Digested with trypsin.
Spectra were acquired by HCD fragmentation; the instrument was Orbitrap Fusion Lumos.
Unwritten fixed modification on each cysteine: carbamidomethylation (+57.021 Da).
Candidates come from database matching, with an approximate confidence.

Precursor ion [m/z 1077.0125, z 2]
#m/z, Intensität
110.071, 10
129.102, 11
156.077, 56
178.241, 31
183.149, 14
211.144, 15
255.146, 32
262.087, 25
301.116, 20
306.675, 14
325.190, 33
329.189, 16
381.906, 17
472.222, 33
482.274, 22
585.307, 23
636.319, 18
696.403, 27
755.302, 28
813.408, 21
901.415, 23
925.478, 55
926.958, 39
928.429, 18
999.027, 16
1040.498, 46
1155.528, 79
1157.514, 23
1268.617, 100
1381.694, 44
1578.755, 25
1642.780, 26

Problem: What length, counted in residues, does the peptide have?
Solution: It contains 20 residues.

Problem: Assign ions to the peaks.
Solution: 110.071: H immonium; 156.077: y1; 183.149: internal PL-CO; 211.144: internal PL; 255.146: y2; 262.087: internal NM[+15.9949]; 301.116: b3; 325.190: internal PLN; 472.222: internal PLNM[+15.9949]; 482.274: y4; 585.307: internal PLNM[+15.9949]I; 696.403: y6; 755.302: b7-NH3; 925.478: y9; 926.958: y17++; 1040.498: y10; 1155.528: y11; 1268.617: y12; 1381.694: y13; 1642.780: y15

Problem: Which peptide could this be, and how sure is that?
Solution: DGQPLNM[+15.9949]ILDDGGDLTNLVH (prob. 98%)

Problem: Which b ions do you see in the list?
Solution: b3.

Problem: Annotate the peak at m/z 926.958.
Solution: m/z 926.958, ion y17++, the last 17 residues (PLNMILDDGGDLTNLVH), charge 2+.

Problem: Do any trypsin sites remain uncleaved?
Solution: None.

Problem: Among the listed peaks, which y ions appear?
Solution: y1, y2, y4, y6, y9, y10, y11, y12, y13, y15 and y17.